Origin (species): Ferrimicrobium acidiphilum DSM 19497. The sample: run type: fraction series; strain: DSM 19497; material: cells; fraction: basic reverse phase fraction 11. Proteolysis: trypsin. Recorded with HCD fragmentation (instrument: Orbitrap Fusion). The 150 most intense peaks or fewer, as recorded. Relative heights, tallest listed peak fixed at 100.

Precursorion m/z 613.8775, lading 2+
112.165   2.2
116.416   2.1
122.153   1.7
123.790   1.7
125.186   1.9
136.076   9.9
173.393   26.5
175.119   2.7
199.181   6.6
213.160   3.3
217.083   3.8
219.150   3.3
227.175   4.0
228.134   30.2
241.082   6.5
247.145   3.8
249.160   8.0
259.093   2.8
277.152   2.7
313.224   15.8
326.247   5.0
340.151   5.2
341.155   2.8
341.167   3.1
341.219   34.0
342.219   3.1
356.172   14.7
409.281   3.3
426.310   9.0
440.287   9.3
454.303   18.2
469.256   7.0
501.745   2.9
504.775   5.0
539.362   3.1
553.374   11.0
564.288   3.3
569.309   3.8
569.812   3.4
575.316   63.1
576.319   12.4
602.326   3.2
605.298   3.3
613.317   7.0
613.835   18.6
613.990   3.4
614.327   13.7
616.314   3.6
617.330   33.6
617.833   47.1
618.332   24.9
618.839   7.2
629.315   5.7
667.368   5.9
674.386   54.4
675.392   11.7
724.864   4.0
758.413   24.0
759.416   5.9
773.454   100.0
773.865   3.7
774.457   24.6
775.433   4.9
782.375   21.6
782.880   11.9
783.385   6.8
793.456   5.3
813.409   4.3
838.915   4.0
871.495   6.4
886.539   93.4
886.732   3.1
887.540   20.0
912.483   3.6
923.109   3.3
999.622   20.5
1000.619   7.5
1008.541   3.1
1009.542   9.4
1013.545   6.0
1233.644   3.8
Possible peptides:
1. AGVIIVVPTTTR (prob. 0.99)
Molecular formula: C55H99N15O16
Calculated mass: 1225.7394 Da
Bond coverage: 6 of 11
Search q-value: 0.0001
Protein's organism: Ferrimicrobium acidiphilum
Observed mass: 1225.740 Da
Order taken from the database: A1-V3, P8-T11
Annotation: 175.119 -> y_1; 199.181 -> int II-CO; 213.160 -> int VI; 227.175 -> int II; 228.134 -> b_3; 313.224 -> a_4; 326.247 -> int VII; 341.219 -> b_4; 342.219 -> b_4 isotope; 409.281 -> int IVVP; 426.310 -> a_5; 454.303 -> b_5; 553.374 -> b_6; 575.316 -> y_5; 576.319 -> y_5 isotope; 674.386 -> y_6; 675.392 -> y_6 isotope; 773.454 -> y_7; 774.457 -> y_7 isotope; 886.539 -> y_8; 887.540 -> y_8 isotope; 999.622 -> y_9; 1000.619 -> y_9 isotope